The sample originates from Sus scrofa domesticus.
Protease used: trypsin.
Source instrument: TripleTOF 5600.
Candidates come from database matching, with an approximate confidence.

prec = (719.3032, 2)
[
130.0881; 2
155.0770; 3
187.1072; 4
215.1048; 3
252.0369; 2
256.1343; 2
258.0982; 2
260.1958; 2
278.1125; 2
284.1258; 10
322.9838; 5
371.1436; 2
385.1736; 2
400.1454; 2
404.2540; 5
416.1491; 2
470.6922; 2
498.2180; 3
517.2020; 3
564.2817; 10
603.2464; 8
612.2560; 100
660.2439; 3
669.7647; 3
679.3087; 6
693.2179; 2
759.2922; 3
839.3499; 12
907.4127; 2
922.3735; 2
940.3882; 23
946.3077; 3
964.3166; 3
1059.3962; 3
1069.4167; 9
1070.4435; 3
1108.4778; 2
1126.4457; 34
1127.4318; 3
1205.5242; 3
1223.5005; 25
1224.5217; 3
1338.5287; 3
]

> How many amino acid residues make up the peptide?
It has 13 residues.

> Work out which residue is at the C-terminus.
Lysine [K].

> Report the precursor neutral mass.
By the relation M = (m/z − 1.00728) × 2, M is 1436.592 Da.

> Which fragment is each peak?
612.2560 y11++
1126.4457 y10+
1223.5005 y11+
940.3882 y8+
839.3499 y7+
284.1258 int PGE
564.2817 y5+
1069.4167 y9+
603.2464 y11-H2O++
679.3087 y6+
404.2540 y4+
187.1072 a2+
498.2180 b5+
669.7647 y12++
215.1048 b2+
759.2922 b7+
1338.5287 y12+
130.0881 y1-NH3+
260.1958 y2+
385.1736 int PGET
470.6922 y8++
922.3735 y8-H2O+

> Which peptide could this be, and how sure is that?
VDPGETC[Carbamidomethyl]DC[Carbamidomethyl]GSIK
Probability: 0.99

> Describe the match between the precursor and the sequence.
Error +0.5 ppm vs. calculated m/z 719.3029.